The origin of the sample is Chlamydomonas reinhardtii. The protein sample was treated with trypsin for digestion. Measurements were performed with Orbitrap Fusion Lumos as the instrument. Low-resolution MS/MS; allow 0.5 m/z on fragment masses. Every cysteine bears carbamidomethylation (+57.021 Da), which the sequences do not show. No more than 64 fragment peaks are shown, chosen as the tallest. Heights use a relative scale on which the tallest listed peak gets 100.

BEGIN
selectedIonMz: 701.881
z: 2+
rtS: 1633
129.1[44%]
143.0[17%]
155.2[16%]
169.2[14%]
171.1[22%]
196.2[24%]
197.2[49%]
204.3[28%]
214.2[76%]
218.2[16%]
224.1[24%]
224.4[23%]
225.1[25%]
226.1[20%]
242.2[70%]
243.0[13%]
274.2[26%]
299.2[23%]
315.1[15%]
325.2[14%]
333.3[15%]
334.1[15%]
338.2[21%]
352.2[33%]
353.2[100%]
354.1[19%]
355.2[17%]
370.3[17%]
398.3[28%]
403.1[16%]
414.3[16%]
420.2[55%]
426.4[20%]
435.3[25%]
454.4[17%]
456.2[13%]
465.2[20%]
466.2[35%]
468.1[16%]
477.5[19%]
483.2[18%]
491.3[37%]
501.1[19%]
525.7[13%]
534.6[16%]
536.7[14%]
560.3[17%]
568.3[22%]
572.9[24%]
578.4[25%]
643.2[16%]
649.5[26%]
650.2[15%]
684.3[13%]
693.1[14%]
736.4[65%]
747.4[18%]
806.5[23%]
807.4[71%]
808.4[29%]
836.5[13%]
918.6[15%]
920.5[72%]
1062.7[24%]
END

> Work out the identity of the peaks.
y1-H2O+ at 129.1; y2+ at 204.3; a2+ at 214.2; b2-NH3+ at 225.1; b2+ at 242.2; y7++ at 325.2; y3+ at 333.3; b3-H2O+ at 352.2; b3-NH3+ at 353.2; b3-NH3+ M+1 at 354.1; b3+ at 370.3; y4+ at 420.2; b4-H2O+ at 465.2; b4-NH3+ at 466.2; b4+ at 483.2; y5+ at 491.3; y6-H2O+ at 560.3; y6+ at 578.4; b6-H2O+ or y7+ at 649.5; precursor-H2O++ at 693.1; y8+ at 736.4; y9+ at 807.4; y9+ M+1 at 808.4; y10+ at 920.5

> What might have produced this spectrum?
QLQILASASASEGK
Certainty: confident, 99%
Close rivals: none

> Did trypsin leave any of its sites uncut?
None present.